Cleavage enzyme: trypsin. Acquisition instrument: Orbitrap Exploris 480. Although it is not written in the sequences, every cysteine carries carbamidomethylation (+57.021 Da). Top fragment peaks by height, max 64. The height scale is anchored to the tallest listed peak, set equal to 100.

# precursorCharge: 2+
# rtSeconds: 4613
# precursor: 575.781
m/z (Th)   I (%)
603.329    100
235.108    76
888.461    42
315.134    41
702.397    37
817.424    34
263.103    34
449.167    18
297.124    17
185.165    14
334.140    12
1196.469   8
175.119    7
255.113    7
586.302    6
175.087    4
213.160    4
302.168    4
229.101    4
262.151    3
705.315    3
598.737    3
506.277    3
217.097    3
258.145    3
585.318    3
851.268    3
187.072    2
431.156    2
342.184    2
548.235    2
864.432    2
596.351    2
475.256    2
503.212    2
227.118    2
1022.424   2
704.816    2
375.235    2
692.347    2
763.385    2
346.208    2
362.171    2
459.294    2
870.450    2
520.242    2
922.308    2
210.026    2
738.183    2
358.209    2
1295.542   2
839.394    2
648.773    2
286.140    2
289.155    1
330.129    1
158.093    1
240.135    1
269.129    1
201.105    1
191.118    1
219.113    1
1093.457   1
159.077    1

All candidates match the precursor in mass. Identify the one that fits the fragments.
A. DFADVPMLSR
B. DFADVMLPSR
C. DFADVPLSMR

A: DFADVPMLSR. A count of matched b and y ions gives 13 for A, 11 for B and 11 for C.

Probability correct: 0.99
Peak annotations:
y1-NH3	158.093
int AD-CO	159.077
y1	175.119
int AD	187.072
int FA-CO	191.118
int PM-CO	201.105
int FA	219.113
int PM	229.101
a2	235.108
y2	262.151
b2	263.103
int ADV	286.140
y5^2	302.168
b3	334.140
int PML	342.184
y3-NH3	358.209
y3	375.235
b4-H2O	431.156
b4	449.167
y4	506.277
a5	520.242
b5	548.235
y5-H2O	585.318
y5-NH3	586.302
y5	603.329
y6	702.397
y7	817.424
y8-H2O	870.450
y8	888.461